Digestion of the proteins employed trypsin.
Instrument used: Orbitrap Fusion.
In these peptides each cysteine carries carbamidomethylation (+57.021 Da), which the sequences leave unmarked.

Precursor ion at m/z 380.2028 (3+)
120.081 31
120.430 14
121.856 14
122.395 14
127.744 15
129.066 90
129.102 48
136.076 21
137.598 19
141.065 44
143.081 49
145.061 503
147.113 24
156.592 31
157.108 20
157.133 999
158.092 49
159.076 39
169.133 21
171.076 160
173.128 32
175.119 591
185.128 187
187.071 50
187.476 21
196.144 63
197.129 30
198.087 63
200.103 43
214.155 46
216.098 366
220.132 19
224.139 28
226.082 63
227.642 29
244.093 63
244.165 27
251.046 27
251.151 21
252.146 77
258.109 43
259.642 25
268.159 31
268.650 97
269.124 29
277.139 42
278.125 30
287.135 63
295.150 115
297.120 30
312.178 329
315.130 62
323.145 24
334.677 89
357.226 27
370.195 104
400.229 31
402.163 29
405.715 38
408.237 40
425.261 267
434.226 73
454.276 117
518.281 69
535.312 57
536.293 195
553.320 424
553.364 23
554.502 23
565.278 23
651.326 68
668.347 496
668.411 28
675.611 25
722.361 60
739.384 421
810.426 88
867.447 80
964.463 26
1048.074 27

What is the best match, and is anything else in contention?
ALSGAADQLHR [99%]

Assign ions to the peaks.
129.066 → internal GA
143.081 → internal AA
145.061 → internal SG
156.592 → y2^2
157.108 → y1-H2O
157.133 → a2
158.092 → y1-NH3
159.076 → internal AD-CO
175.119 → y1
185.128 → b2
187.071 → internal AD
198.087 → internal SGA-H2O
200.103 → internal GAA
216.098 → internal SGA
244.093 → internal DQ
244.165 → a3
251.151 → internal LH
258.109 → internal AAD
268.650 → y4-NH3^2
287.135 → internal SGAA
295.150 → y2-NH3
312.178 → y2
315.130 → internal ADQ
334.677 → y5^2
370.195 → y6^2
405.715 → y7^2
408.237 → y3-NH3
425.261 → y3
434.226 → y8^2
535.312 → y4-H2O
536.293 → y4-NH3
553.320 → y4
651.326 → y5-NH3
668.347 → y5
722.361 → y6-NH3
739.384 → y6
810.426 → y7
867.447 → y8

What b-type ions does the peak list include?
b2.

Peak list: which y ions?
y1, y2, y3, y4, y5, y6, y7 and y8.

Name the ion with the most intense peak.
What appears at m/z 157.133 is a2, namely the first 2 residues (AL), charge 1+, minus CO.

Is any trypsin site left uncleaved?
The peptide contains none.